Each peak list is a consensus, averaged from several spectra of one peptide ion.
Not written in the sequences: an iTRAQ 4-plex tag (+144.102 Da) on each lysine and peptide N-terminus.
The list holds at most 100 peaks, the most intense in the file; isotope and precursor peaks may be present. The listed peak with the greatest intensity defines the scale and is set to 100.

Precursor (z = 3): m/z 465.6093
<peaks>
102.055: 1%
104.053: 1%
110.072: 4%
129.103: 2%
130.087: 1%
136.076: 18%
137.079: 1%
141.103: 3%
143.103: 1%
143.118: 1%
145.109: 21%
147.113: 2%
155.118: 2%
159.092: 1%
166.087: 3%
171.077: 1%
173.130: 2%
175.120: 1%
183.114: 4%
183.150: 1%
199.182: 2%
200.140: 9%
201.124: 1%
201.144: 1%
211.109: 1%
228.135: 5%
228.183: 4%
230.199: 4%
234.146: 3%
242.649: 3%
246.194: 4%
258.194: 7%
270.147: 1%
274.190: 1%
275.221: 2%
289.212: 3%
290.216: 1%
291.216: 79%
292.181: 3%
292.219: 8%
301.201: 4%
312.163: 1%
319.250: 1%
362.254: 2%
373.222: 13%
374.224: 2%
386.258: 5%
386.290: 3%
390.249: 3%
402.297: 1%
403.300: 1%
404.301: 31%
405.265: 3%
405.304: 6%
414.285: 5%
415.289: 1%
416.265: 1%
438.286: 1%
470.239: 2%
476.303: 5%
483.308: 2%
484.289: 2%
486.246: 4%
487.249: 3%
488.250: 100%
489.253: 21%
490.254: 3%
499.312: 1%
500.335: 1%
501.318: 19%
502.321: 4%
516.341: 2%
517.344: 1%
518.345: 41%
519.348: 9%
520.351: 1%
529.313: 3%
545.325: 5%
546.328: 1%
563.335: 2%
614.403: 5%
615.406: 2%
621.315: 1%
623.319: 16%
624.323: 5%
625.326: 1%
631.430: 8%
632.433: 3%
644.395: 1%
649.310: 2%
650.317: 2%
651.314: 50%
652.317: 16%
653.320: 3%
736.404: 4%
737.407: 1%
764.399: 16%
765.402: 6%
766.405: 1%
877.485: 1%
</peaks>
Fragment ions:
y1	291.216
y2	404.301
y3	518.345
y4	631.430
b1	258.194
b2	373.222
b3	488.250
b4	651.314
b5	764.399
b6	877.485
y1-NH3	274.190
y2-H2O	386.290
y3-H2O	500.335
y3-NH3	501.318
y4-NH3	614.403
b3-H2O	470.239
a1	230.199
a4	623.319
a5	736.404
int. IN-CO	200.140
int. IN	228.135
Imm-Y	136.076
cleaved tag	145.109
Imm-Y M+1	137.079
int. IN-CO M+1	201.144
y1 M+1	292.219
b2 M+1	374.224
y2 M+1	405.304
b3 M+1	489.253
b3 M+2	490.254
y3-NH3 M+1	502.321
y3 M+1	519.348
y3 M+2	520.351
y4-NH3 M+1	615.406
a4 M+1	624.323
a4 M+2	625.326
y4 M+1	632.433
b4 M+1	652.317
b4 M+2	653.320
a5 M+1	737.407
b5 M+1	765.402
b5 M+2	766.405
Proposed peptide: IDDYLINLK (0.99)
Elemental formula: C59[13C]6H107N13[15N]2O18
Cleavages seen: 8 of 8
Protein: Merozoite surface protein 1 (MSP1, Q8I0U8)
Order not shown by the fragments: none

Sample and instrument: The biological material was derived from Plasmodium falciparum. The data were collected using HCD fragmentation.